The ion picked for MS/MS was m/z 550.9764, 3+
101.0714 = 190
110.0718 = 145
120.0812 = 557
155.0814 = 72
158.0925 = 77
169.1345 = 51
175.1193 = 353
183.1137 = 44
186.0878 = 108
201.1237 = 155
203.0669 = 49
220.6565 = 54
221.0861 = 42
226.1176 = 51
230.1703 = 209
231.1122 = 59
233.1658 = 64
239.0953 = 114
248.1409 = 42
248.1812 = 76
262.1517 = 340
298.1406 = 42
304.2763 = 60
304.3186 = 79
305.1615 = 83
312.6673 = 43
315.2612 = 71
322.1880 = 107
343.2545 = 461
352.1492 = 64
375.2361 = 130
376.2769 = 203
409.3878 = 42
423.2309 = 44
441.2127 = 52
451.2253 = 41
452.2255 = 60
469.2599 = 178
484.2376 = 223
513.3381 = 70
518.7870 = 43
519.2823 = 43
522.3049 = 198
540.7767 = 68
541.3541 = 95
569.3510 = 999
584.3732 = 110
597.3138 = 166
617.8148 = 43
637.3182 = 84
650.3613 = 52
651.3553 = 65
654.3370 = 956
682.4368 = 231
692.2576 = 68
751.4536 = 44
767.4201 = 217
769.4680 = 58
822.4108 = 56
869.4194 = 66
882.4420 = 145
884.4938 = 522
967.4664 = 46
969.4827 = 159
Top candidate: [TMT6plex]-LPELSDLGQFFR - high, 99%
Molecular formula: C74[13C]4H120N17[15N]O21 | Calculated monoisotopic mass: 1649.8980 Da | Precursor mass error: +5.7 ppm | Intensity explained: 67% | Backbone bonds with an ion: 10 of 11 | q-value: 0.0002 | Source protein: Long-chain-fatty-acid--CoA ligase 6 (Acsl6, P33124) | Location: 12-23 | Protein's organism: Rattus norvegicus | Stretches of unproven order: P2-E3
Annotation: y1 175.1193, y2 322.1880, y3 469.2599, y4 597.3138, y5 654.3370, y6 767.4201, y7 882.4420, y8 969.4827, b1 343.2545, b3 569.3510, b4 682.4368, b5 769.4680, b6 884.4938, y1-17 158.0925, y2-17 305.1615, y3-17 452.2255, b5-18 751.4536, a1 315.2612, a3 541.3541, LS-18 internal 183.1137, GQ internal 186.0878, LS internal 201.1237, SD internal 203.0669, Q immonium 101.0714, F immonium 120.0812, intact tag 230.1703

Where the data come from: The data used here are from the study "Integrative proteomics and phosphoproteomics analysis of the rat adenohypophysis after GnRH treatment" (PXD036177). Organism of origin: Rattus norvegicus. Proteins were subjected to digestion with trypsin. Fragmentation was carried out by HCD, with Q Exactive HF as the instrument.